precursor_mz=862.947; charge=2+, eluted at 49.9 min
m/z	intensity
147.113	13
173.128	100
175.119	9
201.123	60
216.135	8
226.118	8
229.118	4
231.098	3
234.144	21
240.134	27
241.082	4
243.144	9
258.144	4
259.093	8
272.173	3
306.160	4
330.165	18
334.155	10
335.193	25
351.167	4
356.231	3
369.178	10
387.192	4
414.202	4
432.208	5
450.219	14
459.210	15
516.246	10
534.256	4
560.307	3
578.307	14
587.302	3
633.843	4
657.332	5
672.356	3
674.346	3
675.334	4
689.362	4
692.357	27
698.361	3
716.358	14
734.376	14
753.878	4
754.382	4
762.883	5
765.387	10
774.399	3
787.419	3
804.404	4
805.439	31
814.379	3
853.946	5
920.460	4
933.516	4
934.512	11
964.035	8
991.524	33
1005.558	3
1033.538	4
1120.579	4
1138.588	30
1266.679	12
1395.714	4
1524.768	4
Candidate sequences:
* TVEEKFWLNKDTSK, probability 99%
Modified residues: none
Cleavages seen: 12 of 13
Neutral mass: 1723.879 Da
Order taken from the database: T1-V2
Marked peaks:
- 147.113: y1
- 173.128: a2
- 201.123: b2
- 216.135: y2-H2O
- 229.118: VE internal
- 231.098: EE-CO internal
- 234.144: y2
- 240.134: EK-H2O internal
- 241.082: EE-H2O internal
- 243.144: NK internal
- 258.144: EK internal
- 259.093: EE internal
- 306.160: FW-CO internal
- 330.165: b3
- 334.155: FW internal
- 335.193: y3
- 356.231: LNK internal
- 432.208: y4-H2O
- 450.219: y4
- 459.210: b4
- 534.256: EEKF internal
- 560.307: y5-H2O
- 578.307: y5
- 587.302: b5
- 633.843: y10^2+
- 674.346: y6-H2O
- 675.334: y6-NH3
- 689.362: y11-H2O^2+
- 692.357: y6
- 698.361: y11^2+
- 716.358: b6-H2O
- 734.376: b6
- 753.878: y12-H2O^2+
- 754.382: y12-NH3^2+
- 762.883: y12^2+
- 787.419: y7-H2O
- 805.439: y7
- 853.946: p-H2O^2+
- 920.460: b7
- 991.524: y8
- 1033.538: b8
- 1120.579: y9-H2O
- 1138.588: y9
- 1266.679: y10
- 1395.714: y11
- 1524.768: y12

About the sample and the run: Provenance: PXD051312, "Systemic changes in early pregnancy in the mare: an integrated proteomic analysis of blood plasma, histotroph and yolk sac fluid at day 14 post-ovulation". Sample source (organism): Equus caballus. Proteolysis was carried out with trypsin. Fragmentation: HCD.